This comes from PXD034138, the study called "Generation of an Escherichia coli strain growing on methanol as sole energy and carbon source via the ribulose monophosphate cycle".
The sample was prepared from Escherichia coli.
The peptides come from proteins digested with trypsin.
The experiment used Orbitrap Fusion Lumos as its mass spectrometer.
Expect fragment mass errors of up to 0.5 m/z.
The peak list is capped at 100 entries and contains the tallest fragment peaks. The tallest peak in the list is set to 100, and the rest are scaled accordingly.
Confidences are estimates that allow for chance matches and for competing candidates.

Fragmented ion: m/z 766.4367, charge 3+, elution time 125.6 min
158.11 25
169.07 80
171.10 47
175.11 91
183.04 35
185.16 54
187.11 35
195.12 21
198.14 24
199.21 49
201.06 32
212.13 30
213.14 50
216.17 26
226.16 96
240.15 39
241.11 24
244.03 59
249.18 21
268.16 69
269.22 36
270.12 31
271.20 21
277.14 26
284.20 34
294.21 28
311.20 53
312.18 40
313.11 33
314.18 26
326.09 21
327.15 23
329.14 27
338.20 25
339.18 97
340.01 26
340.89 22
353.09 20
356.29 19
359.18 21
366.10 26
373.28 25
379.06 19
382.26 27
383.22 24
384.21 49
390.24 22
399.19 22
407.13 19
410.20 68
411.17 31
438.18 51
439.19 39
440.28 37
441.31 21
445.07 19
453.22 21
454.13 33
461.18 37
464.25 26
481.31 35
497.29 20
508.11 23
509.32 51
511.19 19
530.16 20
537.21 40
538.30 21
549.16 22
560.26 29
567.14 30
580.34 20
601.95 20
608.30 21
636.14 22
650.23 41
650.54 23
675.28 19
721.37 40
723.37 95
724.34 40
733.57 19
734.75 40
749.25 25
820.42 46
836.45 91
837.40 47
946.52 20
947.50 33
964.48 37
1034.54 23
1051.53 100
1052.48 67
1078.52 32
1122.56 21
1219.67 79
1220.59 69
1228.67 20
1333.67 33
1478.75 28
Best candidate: APGLAVVLVGSNPASQIYVASKR, probability 0.99
Formula: C103H173N29O30
Intensity explained: 43%
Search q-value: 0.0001
Precursor neutral mass: 2296.288 Da
Order not fixed by the main ion series: A1-P2, G10-N12, S21-K22
Fragment assignments:
158.11 → y1-NH3
169.07 → b2
175.11 → y1
198.14 → a3
226.16 → b3
339.18 → b4
382.26 → a5
390.24 → y3
410.20 → b5
461.18 → y4
509.32 → b6
560.26 → y5
580.34 → a7
608.30 → b7
721.37 → b8
723.37 → y6
724.34 → y6 iso1
820.42 → b9
836.45 → y7
837.40 → y7 iso1
946.52 → y8-H2O or b11-H2O
964.48 → y8
1034.54 → y9-NH3
1051.53 → y9
1052.48 → y9 iso1
1078.52 → b12
1122.56 → y10
1219.67 → y11
1220.59 → y11 iso1
1228.67 → b14-H2O
1333.67 → y12 or b15